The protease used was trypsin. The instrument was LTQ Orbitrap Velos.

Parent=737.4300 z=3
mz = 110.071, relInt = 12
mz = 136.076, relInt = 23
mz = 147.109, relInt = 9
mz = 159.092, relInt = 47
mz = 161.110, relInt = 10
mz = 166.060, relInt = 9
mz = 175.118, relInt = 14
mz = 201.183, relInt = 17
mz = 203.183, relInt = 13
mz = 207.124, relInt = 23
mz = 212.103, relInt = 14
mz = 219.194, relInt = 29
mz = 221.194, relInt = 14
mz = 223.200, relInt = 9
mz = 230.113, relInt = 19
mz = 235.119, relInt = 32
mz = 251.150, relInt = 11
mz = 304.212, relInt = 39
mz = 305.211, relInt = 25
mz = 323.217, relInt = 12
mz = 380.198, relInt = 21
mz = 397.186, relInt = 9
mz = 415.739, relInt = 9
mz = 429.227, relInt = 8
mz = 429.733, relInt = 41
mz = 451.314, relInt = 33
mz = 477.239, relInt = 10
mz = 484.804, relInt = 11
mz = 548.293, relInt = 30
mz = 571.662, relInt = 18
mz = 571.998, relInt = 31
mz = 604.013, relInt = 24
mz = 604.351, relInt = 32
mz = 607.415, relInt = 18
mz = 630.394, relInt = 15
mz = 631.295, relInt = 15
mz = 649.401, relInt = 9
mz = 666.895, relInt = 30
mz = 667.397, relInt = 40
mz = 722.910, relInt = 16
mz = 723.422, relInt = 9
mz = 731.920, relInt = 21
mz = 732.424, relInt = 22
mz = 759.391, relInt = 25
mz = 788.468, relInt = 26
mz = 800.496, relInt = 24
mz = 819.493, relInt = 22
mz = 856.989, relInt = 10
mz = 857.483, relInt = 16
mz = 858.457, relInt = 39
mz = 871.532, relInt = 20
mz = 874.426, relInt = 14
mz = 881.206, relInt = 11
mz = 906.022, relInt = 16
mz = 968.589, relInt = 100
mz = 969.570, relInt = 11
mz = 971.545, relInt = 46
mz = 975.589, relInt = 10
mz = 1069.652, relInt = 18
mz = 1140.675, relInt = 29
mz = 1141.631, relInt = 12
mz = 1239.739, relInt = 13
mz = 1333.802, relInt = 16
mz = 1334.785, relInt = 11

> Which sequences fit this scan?
1. [+304.2054]-DQPNVLVATPAGLLTQIR [99%]

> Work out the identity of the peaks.
175.12 [y1], 305.21 [whole tag], 484.80 [y9^2+], 548.29 [b2], 630.39 [y5], 759.39 [b4], 800.50 [y7], 858.46 [b5], 871.53 [y8], 968.59 [y9], 971.55 [b6], 1069.65 [y10], 1140.68 [y11], 1141.63 [b8], 1239.74 [y12]

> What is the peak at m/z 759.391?
The ion b4 accounts for m/z 759.391: the first 4 residues (DQPN), charge 1+.

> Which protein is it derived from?
RNA helicase (PTTT1_LOCUS25847, A0A8J9T6Z0), residues 141 to 158.

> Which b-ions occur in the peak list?
b2, b4, b5, b6 and b8.